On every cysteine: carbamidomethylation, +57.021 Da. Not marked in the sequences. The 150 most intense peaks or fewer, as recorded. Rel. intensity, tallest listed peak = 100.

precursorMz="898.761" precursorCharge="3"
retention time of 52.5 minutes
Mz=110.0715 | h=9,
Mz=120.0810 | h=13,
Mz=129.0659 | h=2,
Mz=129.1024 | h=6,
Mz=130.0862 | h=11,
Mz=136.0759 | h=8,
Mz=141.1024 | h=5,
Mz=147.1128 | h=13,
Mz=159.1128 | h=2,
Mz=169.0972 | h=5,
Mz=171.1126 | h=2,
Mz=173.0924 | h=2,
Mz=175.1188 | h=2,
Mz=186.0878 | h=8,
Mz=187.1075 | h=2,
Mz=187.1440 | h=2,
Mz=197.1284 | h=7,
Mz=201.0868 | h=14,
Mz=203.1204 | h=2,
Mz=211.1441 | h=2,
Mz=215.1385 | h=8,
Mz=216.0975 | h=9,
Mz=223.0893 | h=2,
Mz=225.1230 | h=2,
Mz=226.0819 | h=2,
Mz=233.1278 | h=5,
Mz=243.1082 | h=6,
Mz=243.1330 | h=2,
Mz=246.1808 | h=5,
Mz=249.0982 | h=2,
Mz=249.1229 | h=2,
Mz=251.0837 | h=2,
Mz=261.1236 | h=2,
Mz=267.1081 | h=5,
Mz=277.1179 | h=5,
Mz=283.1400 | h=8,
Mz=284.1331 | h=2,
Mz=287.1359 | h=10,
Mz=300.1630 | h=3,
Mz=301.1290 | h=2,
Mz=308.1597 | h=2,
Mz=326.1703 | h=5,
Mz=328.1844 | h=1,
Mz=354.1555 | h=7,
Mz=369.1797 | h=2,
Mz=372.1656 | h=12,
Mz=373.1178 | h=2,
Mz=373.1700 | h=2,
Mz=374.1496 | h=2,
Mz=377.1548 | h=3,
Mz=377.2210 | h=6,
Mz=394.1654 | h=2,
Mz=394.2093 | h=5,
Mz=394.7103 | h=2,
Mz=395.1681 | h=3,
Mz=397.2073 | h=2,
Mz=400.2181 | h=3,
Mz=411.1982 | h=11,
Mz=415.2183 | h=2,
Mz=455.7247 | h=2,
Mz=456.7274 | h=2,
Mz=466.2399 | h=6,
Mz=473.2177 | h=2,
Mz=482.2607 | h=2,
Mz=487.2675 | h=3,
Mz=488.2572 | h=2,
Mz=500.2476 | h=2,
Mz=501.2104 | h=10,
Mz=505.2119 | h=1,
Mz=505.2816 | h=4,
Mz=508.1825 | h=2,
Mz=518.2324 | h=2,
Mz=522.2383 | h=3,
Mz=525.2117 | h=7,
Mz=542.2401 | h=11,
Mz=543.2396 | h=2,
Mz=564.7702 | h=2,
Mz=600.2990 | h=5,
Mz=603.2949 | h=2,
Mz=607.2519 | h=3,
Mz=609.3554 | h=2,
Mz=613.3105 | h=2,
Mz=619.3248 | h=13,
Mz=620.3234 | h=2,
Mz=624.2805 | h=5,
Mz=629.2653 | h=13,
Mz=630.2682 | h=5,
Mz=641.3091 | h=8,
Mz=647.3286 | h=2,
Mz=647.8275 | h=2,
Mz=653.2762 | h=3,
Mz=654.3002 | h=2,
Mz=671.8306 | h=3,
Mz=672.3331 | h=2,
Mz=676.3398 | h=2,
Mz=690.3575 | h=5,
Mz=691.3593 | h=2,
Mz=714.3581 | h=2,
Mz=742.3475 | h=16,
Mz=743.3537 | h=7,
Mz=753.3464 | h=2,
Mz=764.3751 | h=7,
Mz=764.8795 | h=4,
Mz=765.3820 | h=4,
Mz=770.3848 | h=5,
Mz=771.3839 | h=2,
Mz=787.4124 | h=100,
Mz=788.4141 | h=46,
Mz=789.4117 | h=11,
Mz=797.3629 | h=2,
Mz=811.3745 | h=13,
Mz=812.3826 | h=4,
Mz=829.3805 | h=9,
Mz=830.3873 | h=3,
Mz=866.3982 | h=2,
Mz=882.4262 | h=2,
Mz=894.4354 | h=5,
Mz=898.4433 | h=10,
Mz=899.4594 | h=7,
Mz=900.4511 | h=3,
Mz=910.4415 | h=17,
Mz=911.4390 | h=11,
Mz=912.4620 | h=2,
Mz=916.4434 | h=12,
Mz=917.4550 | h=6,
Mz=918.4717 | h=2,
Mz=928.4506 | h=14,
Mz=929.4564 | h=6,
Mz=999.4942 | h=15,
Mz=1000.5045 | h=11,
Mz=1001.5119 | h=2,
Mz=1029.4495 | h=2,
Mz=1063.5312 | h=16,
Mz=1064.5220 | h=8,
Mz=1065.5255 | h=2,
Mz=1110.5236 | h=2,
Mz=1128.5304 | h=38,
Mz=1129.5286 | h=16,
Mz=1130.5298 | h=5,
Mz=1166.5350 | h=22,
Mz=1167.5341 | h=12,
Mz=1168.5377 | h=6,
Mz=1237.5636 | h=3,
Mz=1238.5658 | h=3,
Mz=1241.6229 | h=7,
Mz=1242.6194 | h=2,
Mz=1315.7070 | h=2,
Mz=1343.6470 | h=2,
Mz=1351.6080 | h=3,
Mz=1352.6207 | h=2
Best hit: YHEQLTVAEITNACFEPANQMVK isolated at M+1
Match probability: 80%
Could also be: YHEQLTVAEITN[+0.9840]ACFEPANQMVK (5%)
Organism: Homo sapiens
Precursor neutral mass: 2693.261 Da (M+1 peak)
Peaks accounted for for the first candidate:
y7: 787.4124
y7 iso1: 788.4141
y9: 1063.5312
imm. F: 120.0810
y1: 147.1128
y5: 619.3248
y8: 916.4434
PANQ internal: 411.1982
y1-NH3: 130.0862
PANQM internal: 542.2401
y7 iso2: 789.4117
TNA internal: 287.1359
imm. H: 110.0715
PAN internal: 283.1400
PANQMV internal: 641.3091
imm. Y: 136.0759
y1-H2O: 129.1024
y3: 377.2210
y8 iso1: 917.4550
y7-NH3: 770.3848
y6: 690.3575
y7^2: 394.2093
y2: 246.1808
y4: 505.2816
HEQ internal: 395.1681
ITNA internal: 400.2181
y4-H2O: 487.2675
HEQ-H2O internal: 377.1548
b2: 301.1290
PANQM internal iso1: 543.2396
ACFE internal: 508.1825
y7-NH3 iso1: 771.3839
NQM internal: 374.1496
y4-NH3: 488.2572
y5 iso1: 620.3234
y7^2 iso1: 394.7103
NQMV internal: 473.2177
y6 iso1: 691.3593
AEIT internal: 415.2183

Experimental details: The sample originates from Homo sapiens. The peptide ions were fragmented by HCD.